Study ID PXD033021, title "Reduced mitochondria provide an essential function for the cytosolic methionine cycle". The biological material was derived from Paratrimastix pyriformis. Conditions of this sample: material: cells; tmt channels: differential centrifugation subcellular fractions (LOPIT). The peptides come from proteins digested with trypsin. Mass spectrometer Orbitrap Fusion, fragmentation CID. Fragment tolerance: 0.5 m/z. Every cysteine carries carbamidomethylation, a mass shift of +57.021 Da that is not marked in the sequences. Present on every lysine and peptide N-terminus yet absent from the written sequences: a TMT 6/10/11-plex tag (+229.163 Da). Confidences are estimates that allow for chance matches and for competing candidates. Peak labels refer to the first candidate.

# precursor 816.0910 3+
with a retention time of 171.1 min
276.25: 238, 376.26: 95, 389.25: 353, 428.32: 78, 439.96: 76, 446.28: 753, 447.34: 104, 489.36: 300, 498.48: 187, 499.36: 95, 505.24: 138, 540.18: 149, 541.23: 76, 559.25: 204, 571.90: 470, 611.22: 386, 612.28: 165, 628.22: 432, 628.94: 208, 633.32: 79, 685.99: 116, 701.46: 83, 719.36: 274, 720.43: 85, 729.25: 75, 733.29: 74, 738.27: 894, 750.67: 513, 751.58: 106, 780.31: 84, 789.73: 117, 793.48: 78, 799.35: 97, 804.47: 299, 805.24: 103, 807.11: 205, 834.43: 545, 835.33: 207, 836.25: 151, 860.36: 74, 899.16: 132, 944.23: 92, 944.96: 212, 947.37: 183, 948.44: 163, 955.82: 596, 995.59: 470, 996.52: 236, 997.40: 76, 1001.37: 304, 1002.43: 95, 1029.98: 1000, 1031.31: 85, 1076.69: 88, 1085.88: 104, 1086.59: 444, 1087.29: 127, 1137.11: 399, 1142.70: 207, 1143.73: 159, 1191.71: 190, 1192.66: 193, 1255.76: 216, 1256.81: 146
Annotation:
276.25 → y2+
389.25 → y3+
446.28 → y4+
559.25 → y5+
719.36 → y6+
834.43 → y7+
947.37 → y8+
1076.69 → y9+
1191.71 → y10+
540.18 → b2+
611.22 → b3+
995.59 → b7+
498.48 → b7++
1142.70 → b8+
571.90 → b8++
1255.76 → b9+
628.22 → b9++
685.99 → b10++
750.67 → b11++
807.11 → b12++
1001.37 → b15++
1029.98 → b16++
428.32 → y4-H2O+
701.46 → y6-H2O+
447.34 → y4+ iso1
612.28 → b3+ iso1
720.43 → y6+ iso1
835.33 → y7+ iso1
996.52 → b7+ iso1
1143.73 → b8+ iso1
1256.81 → b9+ iso1
Candidate sequences:
* FYAPSTVFIDEIDCLGLTR (very strong, 99%)
Modifications: only the fixed ones
Formula: C109[13C]4H173N24[15N]O33S
Calculated monoisotopic mass: 2445.2453 Da
Bond coverage: 13 of 18
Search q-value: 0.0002
Protein's organism: Paratrimastix pyriformis
Neutral mass: 2445.251 Da
Order not fixed by the main ion series: F1-Y2, P4-V7, T18-R19